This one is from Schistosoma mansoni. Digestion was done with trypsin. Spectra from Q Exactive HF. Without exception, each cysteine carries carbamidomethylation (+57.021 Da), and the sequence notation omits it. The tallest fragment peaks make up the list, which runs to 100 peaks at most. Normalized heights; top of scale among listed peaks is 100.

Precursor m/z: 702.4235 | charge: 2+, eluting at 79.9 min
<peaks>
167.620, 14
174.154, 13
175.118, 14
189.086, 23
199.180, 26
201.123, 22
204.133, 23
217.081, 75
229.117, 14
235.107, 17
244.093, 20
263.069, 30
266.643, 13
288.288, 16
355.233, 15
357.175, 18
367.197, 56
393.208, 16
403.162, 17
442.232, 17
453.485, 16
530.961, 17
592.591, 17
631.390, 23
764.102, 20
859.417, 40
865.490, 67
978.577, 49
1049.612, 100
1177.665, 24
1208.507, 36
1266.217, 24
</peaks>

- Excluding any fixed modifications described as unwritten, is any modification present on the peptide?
  No, none.

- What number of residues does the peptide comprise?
  The peptide is 12 residues long.

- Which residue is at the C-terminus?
  Residue: arginine (R).

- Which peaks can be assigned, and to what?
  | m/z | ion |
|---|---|
| 175.118 | y1 |
| 631.390 | y5 |
| 865.490 | y7 |
| 978.577 | y8 |
| 1049.612 | y9 |
| 1177.665 | y10 |
| 355.233 | b3 |
| 199.180 | a2 |

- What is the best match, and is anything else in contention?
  {"ILQAISFPFLVR": "99%"}

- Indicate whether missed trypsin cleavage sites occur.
  Zero missed sites.

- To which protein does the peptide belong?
  cAMP-dependent protein kinase (C7DPD5), residues 94 to 105.

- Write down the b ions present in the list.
  b3.